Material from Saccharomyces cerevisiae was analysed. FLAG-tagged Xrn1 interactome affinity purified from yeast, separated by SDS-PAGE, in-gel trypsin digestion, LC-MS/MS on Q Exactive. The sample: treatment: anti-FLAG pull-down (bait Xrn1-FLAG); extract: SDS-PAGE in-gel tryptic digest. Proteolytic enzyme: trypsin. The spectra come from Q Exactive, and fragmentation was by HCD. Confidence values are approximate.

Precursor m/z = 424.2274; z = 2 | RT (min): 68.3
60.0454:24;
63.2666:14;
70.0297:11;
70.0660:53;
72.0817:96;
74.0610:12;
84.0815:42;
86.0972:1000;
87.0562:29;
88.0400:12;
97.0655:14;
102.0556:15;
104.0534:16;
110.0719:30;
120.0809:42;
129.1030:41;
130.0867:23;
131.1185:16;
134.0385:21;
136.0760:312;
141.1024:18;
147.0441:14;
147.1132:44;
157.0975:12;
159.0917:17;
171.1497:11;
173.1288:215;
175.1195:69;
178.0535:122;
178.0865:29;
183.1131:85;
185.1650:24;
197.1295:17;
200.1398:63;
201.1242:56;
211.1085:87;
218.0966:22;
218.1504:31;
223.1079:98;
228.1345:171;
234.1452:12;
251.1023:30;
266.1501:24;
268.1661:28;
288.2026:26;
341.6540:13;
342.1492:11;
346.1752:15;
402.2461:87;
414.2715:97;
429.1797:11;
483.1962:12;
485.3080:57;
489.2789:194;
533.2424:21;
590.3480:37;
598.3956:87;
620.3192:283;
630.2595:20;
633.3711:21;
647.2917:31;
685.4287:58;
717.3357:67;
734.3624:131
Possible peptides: {"LNMSNIR": "99%"}
Calculated mass: 846.4382 Da
Precursor mass error: +2.4 ppm
Cleavages seen: 6 of 6
Taxon: Saccharomyces cerevisiae
Measured neutral mass: 846.440 Da
Order taken from the database: none
Assigned peaks:
60.0454:24 [Imm-S];
63.2666:14 [unknown];
70.0297:11 [unknown];
70.0660:53 [unknown];
72.0817:96 [unknown];
74.0610:12 [unknown];
84.0815:42 [unknown];
86.0972:1000 [Imm-L/I];
87.0562:29 [Imm-N];
88.0400:12 [unknown];
97.0655:14 [unknown];
102.0556:15 [unknown];
104.0534:16 [Imm-M];
110.0719:30 [unknown];
120.0809:42 [unknown];
129.1030:41 [unknown];
130.0867:23 [unknown];
131.1185:16 [unknown];
134.0385:21 [unknown];
136.0760:312 [unknown];
141.1024:18 [unknown];
147.0441:14 [unknown];
147.1132:44 [unknown];
157.0975:12 [unknown];
159.0917:17 [unknown];
171.1497:11 [unknown];
173.1288:215 [unknown];
175.1195:69 [y1];
178.0535:122 [unknown];
178.0865:29 [unknown];
183.1131:85 [unknown];
185.1650:24 [unknown];
197.1295:17 [unknown];
200.1398:63 [a2];
201.1242:56 [unknown];
211.1085:87 [b2-17];
218.0966:22 [unknown];
218.1504:31 [unknown];
223.1079:98 [unknown];
228.1345:171 [b2];
234.1452:12 [unknown];
251.1023:30 [unknown];
266.1501:24 [unknown];
268.1661:28 [unknown];
288.2026:26 [y2];
341.6540:13 [unknown];
342.1492:11 [b3-17];
346.1752:15 [unknown];
402.2461:87 [y3];
414.2715:97 [unknown];
429.1797:11 [b4-17];
483.1962:12 [unknown];
485.3080:57 [unknown];
489.2789:194 [y4];
533.2424:21 [unknown];
590.3480:37 [unknown];
598.3956:87 [unknown];
620.3192:283 [y5];
630.2595:20 [unknown];
633.3711:21 [unknown];
647.2917:31 [unknown];
685.4287:58 [unknown];
717.3357:67 [y6-17];
734.3624:131 [y6]